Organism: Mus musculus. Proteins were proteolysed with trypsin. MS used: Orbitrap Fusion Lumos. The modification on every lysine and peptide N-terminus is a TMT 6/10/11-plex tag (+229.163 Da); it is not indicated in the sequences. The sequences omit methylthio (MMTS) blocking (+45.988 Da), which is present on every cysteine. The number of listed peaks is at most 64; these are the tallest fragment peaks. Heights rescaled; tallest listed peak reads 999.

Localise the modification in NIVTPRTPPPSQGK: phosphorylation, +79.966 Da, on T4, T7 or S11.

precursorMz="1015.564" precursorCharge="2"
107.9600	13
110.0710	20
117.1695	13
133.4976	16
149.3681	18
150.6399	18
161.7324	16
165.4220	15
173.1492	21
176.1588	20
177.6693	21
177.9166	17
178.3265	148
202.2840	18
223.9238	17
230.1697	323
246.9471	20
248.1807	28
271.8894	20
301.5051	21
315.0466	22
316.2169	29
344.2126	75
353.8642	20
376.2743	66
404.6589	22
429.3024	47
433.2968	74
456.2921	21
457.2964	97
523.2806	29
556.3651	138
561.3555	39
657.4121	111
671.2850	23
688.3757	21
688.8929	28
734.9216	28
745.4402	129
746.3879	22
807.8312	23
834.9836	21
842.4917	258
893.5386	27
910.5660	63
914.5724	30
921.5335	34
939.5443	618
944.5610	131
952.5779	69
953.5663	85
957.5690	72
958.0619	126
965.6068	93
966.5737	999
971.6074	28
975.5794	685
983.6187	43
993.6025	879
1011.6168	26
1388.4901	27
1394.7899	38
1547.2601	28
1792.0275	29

The position is T7, as in NIVTPRT[+79.9663]PPPSQGK. Agreement with b4 at 657.4121 and b6 at 910.5660 is found for T7 but not for T4. Modification at T7 explains y5 at 745.4402, y6 at 842.4917 and y7 at 939.5443; modification at S11 does not.

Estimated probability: 99%
Peaks accounted for: cleaved tag 230.1697, a1 316.2169, b1 344.2126, y1 376.2743, a2 429.3024, y2 433.2968, b2 457.2964, b3 556.3651, y3 561.3555, b4 657.4121, y11-H3PO4^2 688.8929, y5 745.4402, y6 842.4917, b6-NH3 893.5386, b6 910.5660, y7-H2O 921.5335, y7 939.5443, precursor-H3PO4^2 966.5737, b7-H3PO4 993.6025